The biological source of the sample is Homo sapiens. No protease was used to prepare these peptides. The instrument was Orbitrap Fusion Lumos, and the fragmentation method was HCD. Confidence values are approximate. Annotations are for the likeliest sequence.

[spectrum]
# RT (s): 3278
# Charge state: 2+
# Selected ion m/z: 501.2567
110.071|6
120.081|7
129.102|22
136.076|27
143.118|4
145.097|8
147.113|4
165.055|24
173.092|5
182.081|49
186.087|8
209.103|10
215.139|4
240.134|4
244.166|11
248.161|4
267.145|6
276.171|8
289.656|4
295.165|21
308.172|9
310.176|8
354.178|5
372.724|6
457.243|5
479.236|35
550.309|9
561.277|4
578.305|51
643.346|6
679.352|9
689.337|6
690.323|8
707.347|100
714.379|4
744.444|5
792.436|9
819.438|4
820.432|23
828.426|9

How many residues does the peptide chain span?
Number of residues: 9.

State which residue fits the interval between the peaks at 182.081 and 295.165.
The gap amounts to 113.084; the matching residue is leucine or isoleucine (L/I) at residue mass 113.084.

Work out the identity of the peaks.
707.347 is b7; 578.305 is b6; 182.081 is y1; 479.236 is b5; 136.076 is imm. Y; 820.432 is b8; 295.165 is y2; 209.103 is b2; 550.309 is a6; 679.352 is a7; 308.172 is b3; 792.436 is a8; 690.323 is b7-NH3; 110.071 is imm. H; 689.337 is b7-H2O; 354.178 is b7^2+; 561.277 is b6-NH3; 289.656 is b6^2+

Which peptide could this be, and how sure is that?
#1 HAVGNVELY: 0.99

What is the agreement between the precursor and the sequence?
From the calculated m/z, 501.2562, an error of +1.0 ppm follows.